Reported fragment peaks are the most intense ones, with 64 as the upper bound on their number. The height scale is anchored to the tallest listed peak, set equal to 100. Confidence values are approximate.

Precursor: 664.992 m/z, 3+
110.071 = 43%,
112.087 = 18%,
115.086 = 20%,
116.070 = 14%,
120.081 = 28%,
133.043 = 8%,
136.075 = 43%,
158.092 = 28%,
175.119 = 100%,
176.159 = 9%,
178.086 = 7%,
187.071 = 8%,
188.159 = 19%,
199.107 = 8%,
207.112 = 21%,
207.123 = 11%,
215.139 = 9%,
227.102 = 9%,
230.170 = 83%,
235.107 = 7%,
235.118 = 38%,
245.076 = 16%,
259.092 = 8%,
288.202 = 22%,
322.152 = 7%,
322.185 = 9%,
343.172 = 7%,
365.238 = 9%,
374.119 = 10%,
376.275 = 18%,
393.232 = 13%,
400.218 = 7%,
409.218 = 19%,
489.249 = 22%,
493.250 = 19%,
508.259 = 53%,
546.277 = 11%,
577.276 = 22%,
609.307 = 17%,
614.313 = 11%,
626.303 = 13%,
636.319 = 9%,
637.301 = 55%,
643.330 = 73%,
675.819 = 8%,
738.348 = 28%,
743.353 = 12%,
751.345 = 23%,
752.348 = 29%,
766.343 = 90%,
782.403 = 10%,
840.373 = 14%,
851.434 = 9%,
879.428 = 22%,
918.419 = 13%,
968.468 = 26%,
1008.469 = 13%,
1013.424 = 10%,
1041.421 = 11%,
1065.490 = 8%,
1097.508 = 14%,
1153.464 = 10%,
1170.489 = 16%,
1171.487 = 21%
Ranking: {"[+229.1629]-YDEELEGERPHSFR": "99%"}
Modifications: a TMT 6/10/11-plex tag on the N-terminus; Calculated monoisotopic mass: 1991.9540 Da; Bonds covered: 13 of 13; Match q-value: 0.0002; Organism: Homo sapiens; Neutral mass: 1991.954 Da; Order not shown by the fragments: none
Annotated peaks:
110.071 = 43% [Imm-H],
112.087 = 18% [Imm-R-NH3],
115.086 = 20% [?],
116.070 = 14% [?],
120.081 = 28% [Imm-F],
133.043 = 8% [?],
136.075 = 43% [Imm-Y],
158.092 = 28% [y(1)-NH3],
175.119 = 100% [y(1)],
176.159 = 9% [?],
178.086 = 7% [?],
187.071 = 8% [internal EG],
188.159 = 19% [?],
199.107 = 8% [?],
207.112 = 21% [internal SF-CO],
207.123 = 11% [internal PH-CO],
215.139 = 9% [?],
227.102 = 9% [?],
230.170 = 83% [tag ion],
235.107 = 7% [internal SF],
235.118 = 38% [internal PH],
245.076 = 16% [internal DE],
259.092 = 8% [internal EE],
288.202 = 22% [?],
322.152 = 7% [internal PHS],
322.185 = 9% [y(2)],
343.172 = 7% [internal GER],
365.238 = 9% [a(1)],
374.119 = 10% [internal DEE],
376.275 = 18% [?],
393.232 = 13% [b(1)],
400.218 = 7% [y(6) 2+],
409.218 = 19% [y(3)],
489.249 = 22% [?],
493.250 = 19% [y(8) 2+],
508.259 = 53% [b(2)],
546.277 = 11% [y(4)],
577.276 = 22% [?],
609.307 = 17% [a(3)],
614.313 = 11% [y(10) 2+],
626.303 = 13% [y(5)-NH3],
636.319 = 9% [?],
637.301 = 55% [b(3)],
643.330 = 73% [y(5)],
675.819 = 8% [b(9) 2+],
738.348 = 28% [a(4)],
743.353 = 12% [y(12) 2+],
751.345 = 23% [?],
752.348 = 29% [?],
766.343 = 90% [b(4)],
782.403 = 10% [y(6)-NH3],
840.373 = 14% [?],
851.434 = 9% [a(5)],
879.428 = 22% [b(5)],
918.419 = 13% [?],
968.468 = 26% [y(8)-NH3],
1008.469 = 13% [b(6)],
1013.424 = 10% [?],
1041.421 = 11% [?],
1065.490 = 8% [b(7)],
1097.508 = 14% [y(9)-NH3],
1153.464 = 10% [?],
1170.489 = 16% [?],
1171.487 = 21% [?]
Likely co-fragmented peptide: [+229.1629]-GSDFDC[+57.0215]ELR/2 at m/z 664.31, with 288.20 -> y(2); 489.25 -> b(3); 577.28 -> y(4); 636.32 -> b(4); 751.35 -> b(5); 1041.42 -> y(8)

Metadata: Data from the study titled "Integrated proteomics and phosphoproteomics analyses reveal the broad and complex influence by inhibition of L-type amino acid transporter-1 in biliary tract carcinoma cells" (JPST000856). The sample comes from Homo sapiens. The sample: strain: KKU-213; material: biliary tract cancer cells; extract: whole proteome. The digesting enzyme was trypsin. The experiment used Q Exactive as its mass spectrometer.